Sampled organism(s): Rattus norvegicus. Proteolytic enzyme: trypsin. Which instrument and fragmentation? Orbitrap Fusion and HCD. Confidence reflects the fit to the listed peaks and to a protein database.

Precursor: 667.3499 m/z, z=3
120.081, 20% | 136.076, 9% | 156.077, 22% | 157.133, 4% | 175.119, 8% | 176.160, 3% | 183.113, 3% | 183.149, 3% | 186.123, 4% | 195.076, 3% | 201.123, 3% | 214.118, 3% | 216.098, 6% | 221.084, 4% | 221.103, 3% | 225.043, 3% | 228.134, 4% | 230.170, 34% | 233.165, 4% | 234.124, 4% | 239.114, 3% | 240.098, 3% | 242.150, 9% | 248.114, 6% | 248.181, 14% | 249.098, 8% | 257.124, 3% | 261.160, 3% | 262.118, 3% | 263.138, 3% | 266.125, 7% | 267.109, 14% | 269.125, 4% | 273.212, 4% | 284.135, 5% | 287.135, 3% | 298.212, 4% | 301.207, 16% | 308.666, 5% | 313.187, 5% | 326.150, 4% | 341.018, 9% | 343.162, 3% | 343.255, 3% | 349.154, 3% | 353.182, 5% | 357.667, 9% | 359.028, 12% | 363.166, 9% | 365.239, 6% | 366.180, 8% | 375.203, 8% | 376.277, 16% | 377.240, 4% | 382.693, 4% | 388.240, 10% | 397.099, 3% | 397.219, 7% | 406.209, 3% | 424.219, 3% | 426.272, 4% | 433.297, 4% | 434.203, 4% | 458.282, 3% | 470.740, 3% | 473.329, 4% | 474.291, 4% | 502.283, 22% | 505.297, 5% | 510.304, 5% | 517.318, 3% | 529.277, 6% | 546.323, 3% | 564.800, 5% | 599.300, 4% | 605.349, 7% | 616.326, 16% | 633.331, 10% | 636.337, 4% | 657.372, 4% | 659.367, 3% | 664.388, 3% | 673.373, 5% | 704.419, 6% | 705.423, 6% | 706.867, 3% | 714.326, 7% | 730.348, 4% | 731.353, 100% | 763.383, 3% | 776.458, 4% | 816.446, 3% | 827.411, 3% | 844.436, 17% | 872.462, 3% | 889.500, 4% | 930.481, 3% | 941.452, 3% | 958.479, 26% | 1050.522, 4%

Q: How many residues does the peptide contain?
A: Length: 16 residues.

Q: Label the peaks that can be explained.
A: 156.077 -> y1, 284.135 -> y2, 397.219 -> y3, 510.304 -> y4, 657.372 -> y5, 872.462 -> y7, 301.207 -> b1, 388.240 -> b2, 502.283 -> b3, 616.326 -> b4, 731.353 -> b5, 844.436 -> b6, 958.479 -> b7, 266.125 -> y2-H2O, 267.109 -> y2-NH3, 599.300 -> b4-NH3, 714.326 -> b5-NH3, 827.411 -> b6-NH3, 941.452 -> b7-NH3, 273.212 -> a1, 474.291 -> a3, 816.446 -> a6, 930.481 -> a7, 186.123 -> int NV-CO, 214.118 -> int NV, 216.098 -> int TN, 228.134 -> int LN, 233.165 -> int FL-CO, 234.124 -> int NF-CO, 242.150 -> int LQ, 261.160 -> int FL, 262.118 -> int NF, 269.125 -> int ATN-H2O, 287.135 -> int ATN, 343.162 -> int NDL, 363.166 -> int TNF, 375.203 -> int NFL, 434.203 -> int ATNF, 120.081 -> imm(F), 230.170 -> intact tag

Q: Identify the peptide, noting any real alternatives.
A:
1. (+229.16)-ASNNDLNVATNFLLQH 99%

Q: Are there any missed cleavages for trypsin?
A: No missed sites.

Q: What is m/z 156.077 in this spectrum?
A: Identity of m/z 156.077: y1 - the last residue (H), charge 1+.

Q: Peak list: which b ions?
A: b1, b2, b3, b4, b5, b6 and b7.